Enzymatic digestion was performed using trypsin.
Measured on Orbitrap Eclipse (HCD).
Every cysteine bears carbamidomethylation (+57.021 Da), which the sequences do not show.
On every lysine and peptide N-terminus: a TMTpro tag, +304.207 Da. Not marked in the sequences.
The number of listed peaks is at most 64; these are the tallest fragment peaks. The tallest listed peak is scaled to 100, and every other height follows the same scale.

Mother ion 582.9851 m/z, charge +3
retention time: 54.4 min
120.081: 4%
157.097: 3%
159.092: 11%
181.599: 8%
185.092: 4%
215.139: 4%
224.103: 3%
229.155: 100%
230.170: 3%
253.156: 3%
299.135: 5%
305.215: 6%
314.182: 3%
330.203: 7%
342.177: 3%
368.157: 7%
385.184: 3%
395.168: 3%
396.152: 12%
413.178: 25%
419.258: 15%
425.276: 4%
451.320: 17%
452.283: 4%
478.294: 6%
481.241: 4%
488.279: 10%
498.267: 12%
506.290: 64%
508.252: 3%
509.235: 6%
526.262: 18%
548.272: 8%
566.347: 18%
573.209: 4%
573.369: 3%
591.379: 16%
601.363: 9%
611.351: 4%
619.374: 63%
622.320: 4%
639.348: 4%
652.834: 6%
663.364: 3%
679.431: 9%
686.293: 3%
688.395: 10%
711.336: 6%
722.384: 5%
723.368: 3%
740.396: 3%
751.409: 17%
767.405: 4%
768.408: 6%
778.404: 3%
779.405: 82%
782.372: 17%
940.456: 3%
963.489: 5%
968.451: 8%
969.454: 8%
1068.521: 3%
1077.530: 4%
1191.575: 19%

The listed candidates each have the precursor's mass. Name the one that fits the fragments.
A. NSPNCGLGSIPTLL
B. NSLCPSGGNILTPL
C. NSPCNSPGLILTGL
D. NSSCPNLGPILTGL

It is B, NSLCPSGGNILTPL. Ion types: b and y; matched: 3 for A, 9 for B, 2 for C and 3 for D.

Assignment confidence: 0.99
Peak identities: 157.097 PS-CO internal, 185.092 PS internal, 215.139 LT internal, 229.155 y2, 299.135 PSGG internal, 305.215 cleaved tag, 330.203 y3, 342.177 GGNI internal, 413.178 PSGGN internal, 419.258 b1, 425.276 y4-H2O, 478.294 a2, 488.279 b2-H2O, 506.290 b2, 526.262 PSGGNI internal, 591.379 a3, 601.363 b3-H2O, 619.374 b3, 751.409 a4, 779.405 b4, 963.489 b6, 1077.530 b8, 1191.575 b9